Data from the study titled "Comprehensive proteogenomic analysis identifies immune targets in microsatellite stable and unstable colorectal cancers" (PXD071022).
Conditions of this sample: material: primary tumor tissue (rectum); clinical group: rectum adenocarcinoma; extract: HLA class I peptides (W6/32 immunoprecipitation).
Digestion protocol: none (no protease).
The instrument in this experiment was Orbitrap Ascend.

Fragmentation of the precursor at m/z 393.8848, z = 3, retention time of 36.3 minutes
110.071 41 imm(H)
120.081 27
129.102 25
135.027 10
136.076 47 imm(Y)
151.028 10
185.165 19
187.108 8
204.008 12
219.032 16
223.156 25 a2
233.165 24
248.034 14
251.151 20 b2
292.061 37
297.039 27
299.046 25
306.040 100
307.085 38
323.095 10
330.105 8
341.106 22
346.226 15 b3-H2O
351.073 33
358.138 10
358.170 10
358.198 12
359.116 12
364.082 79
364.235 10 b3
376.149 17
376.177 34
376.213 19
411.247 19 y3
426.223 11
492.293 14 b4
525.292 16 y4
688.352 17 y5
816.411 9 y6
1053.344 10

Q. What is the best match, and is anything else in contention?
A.
#1 HLLQYNHRV | 0.99

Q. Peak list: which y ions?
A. y3, y4, y5 and y6.

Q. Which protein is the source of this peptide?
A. Galectin-3 (LGALS3, P17931), residues 217 to 225.

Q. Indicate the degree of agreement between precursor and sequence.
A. The computed m/z is 393.8842; the error is therefore +1.4 ppm.

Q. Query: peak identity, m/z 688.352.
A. m/z 688.352 corresponds to y5, i.e. the last 5 residues (YNHRV), charge 1+.